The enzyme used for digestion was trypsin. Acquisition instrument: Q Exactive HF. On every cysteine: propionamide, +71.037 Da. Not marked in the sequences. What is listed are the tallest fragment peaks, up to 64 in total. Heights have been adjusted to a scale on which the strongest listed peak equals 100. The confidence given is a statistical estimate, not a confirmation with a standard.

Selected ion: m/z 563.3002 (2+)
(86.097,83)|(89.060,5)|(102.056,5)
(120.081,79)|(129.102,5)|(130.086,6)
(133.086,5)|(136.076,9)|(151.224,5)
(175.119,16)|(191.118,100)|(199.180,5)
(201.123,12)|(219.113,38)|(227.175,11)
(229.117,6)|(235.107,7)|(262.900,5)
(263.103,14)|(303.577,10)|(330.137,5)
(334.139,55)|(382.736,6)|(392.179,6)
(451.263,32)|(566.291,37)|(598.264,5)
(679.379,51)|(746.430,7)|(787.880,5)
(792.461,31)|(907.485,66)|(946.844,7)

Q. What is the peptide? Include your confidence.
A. AFDLIDYLR
Match probability: 0.99

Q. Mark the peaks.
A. a2+ at 191.118, immonium L/I at 86.097, immonium F at 120.081, y7+ at 907.485, b3+ at 334.139, y5+ at 679.379, b2+ at 219.113, y4+ at 566.291, y3+ at 451.263, y6+ at 792.461, y1+ at 175.119, internal FD at 263.103, internal DL-CO at 201.123, internal LI at 227.175, immonium Y at 136.076, internal FD-CO at 235.107, internal DL at 229.117, internal IDY at 392.179, internal LI-CO at 199.180

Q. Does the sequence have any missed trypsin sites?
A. None.

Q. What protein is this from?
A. Leucyl-cystinyl aminopeptidase (LNPEP, A0A3Q1MG97), residues 779 to 787.

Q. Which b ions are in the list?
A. b2 and b3.

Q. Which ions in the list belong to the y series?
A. y1, y3, y4, y5, y6 and y7.